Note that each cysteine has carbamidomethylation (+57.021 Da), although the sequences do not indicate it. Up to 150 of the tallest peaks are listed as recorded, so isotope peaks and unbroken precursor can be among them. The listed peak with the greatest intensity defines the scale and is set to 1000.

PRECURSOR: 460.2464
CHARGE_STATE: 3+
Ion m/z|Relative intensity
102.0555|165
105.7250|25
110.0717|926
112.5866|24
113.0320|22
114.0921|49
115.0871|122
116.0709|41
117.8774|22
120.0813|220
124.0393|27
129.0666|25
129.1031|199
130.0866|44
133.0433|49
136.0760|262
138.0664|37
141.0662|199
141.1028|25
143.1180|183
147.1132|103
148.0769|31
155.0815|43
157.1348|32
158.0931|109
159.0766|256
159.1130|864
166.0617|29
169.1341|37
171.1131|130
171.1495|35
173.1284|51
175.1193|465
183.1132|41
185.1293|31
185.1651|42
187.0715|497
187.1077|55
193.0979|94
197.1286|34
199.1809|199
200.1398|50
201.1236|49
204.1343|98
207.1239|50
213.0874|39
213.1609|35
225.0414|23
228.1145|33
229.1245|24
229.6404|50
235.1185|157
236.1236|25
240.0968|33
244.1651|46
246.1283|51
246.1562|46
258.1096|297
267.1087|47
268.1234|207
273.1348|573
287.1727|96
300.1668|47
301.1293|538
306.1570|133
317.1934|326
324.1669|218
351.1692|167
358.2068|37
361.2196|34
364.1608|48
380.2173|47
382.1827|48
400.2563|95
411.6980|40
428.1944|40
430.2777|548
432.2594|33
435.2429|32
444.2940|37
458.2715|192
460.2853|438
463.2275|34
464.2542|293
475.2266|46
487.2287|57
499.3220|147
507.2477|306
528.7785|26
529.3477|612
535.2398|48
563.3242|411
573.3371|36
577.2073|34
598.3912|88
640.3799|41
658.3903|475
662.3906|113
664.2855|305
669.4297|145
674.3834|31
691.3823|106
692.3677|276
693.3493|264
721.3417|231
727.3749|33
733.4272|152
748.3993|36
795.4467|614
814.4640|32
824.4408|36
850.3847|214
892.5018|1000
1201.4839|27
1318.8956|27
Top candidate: SVHYPHEVIAAR
Match confidence: 99%
Modifications: none
Formula: C62H95N19O17
Calculated mass: 1377.7153 Da
Backbone bonds with an ion: 10 of 11
Protein: glutamine--fructose-6-phosphate transaminase (isomerizing) (SMACR_00314, A0A8S9A5X9)
Neutral mass: 1377.717 Da
Assigned peaks:
| m/z | ion |
|---|---|
| 102.0555 | immonium E |
| 110.0717 | immonium H |
| 136.0760 | immonium Y |
| 157.1348 | internal IA-CO |
| 158.0931 | y1-NH3 |
| 159.1130 | a2 |
| 175.1193 | y1 |
| 185.1293 | internal IA |
| 185.1651 | internal VI-CO |
| 187.1077 | b2 |
| 207.1239 | internal PH-CO |
| 213.1609 | internal VI |
| 235.1185 | internal PH |
| 236.1236 | internal PH iso1 |
| 246.1562 | y2 |
| 267.1087 | internal HE |
| 273.1348 | internal HY-CO |
| 300.1668 | y3-NH3 |
| 301.1293 | internal HY |
| 306.1570 | b3-H2O |
| 317.1934 | y3 |
| 324.1669 | b3 |
| 364.1608 | internal PHE |
| 430.2777 | y4 |
| 463.2275 | internal PHEV |
| 475.2266 | b8^2+ |
| 487.2287 | b4 |
| 529.3477 | y5 |
| 535.2398 | internal HYPH |
| 640.3799 | y6-H2O |
| 658.3903 | y6 |
| 693.3493 | a6 |
| 721.3417 | b6 |
| 795.4467 | y7 |
| 850.3847 | b7 |
| 892.5018 | y8 |

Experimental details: The origin of the sample is Sordaria macrospora. Conditions of this sample: material: mycelium; medium: biomalt maize medium (BMM), liquid; time: 3 days growth; extract: anti-TagRFP-T pulldown, in-gel tryptic digest. The digestion used trypsin. The instrument was Q Exactive HF. Peaks come from MaxQuant's processed lists, in which most multiply charged fragments are given as 1+.